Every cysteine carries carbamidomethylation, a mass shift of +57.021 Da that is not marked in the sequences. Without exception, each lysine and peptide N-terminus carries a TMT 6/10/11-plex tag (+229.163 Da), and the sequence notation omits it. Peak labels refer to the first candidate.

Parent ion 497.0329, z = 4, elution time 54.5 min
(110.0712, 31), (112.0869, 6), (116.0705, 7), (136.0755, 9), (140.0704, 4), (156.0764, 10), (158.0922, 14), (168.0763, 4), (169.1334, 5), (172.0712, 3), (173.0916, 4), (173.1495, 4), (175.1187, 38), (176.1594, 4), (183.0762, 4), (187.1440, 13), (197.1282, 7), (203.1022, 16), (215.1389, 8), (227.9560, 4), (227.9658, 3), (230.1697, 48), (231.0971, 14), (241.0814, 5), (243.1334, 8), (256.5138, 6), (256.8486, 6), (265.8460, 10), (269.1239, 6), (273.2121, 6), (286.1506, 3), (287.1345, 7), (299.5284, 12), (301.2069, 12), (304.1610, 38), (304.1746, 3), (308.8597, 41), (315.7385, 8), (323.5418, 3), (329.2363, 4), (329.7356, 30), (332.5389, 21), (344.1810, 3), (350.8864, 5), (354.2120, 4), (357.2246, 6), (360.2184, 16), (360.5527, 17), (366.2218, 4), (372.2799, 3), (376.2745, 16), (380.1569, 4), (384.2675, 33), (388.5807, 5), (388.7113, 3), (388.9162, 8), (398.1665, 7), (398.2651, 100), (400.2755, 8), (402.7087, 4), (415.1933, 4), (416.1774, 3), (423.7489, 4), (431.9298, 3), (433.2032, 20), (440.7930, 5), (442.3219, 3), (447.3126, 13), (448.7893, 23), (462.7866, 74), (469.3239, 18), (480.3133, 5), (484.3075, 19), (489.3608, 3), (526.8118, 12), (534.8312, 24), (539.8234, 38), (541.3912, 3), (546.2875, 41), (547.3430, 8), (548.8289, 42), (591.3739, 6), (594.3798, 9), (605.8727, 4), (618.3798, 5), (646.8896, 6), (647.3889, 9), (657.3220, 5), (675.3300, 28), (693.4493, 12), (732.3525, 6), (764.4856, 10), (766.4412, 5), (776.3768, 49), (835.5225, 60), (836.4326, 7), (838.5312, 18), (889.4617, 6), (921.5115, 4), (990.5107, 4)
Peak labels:
y1+ +R 175.1187
y2+ +E 304.1610
y3+ +E 433.2032
y4+ +L 546.2875
y5+ +E 675.3300
y6+ +T 776.3768
y7+ +I 889.4617
y8+ +T 990.5107
b1+ +A 301.2069
b2++ +K 329.7356
b3++ +H 398.2651
b3+++ 265.8460
b4++ +E 462.7866
b4+++ 308.8597
b5+++ +A 332.5389
b6++ +T 548.8289
b6+++ 366.2218
y1-NH3+ 158.0922
y2-H2O+ 286.1506
y2-NH3+ 287.1345
y3-H2O+ 415.1933
y3-NH3+ 416.1774
y5-H2O+ 657.3220
b6-H2O++ 539.8234
b8-H2O++ 646.8896
a1+ 273.2121
int AT 173.0916
int TI-CO 187.1440
int TI-H2O 197.1282
int TE-CO 203.1022
int TI 215.1389
int TE 231.0971
int EL 243.1334
int ITE 344.1810
imm(H) 110.0712
imm(R-NH3) 112.0869
cleaved tag 230.1697
b8-H2O++ isotope 647.3889
First choice: AKHEATITELEER
Chance of being right: 0.99
Calculated monoisotopic mass: 1984.0995 Da | Intensity explained: 60% | Cleavages seen: 12 of 12 | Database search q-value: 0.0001 | Source protein: Myosin heavy chain, non-muscle (zip, Q99323) | Measured neutral mass: 1984.102 Da | Residues the ladder does not order: none

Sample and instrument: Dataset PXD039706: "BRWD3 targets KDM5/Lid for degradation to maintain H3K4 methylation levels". Sampled organism(s): Drosophila melanogaster. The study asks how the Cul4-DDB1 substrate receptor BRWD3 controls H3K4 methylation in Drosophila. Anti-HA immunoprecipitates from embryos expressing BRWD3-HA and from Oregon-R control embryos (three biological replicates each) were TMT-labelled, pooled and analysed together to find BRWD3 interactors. The sample: material: embryos; time: 18-24 h after egg laying; extract: anti-HA immunoprecipitation; mixed conditions: BRWD3-HA IP and Oregon-R control IP, 3 replicates each. Digestion was done with trypsin. The measurements used Orbitrap Fusion as the mass spectrometer and HCD for fragmentation.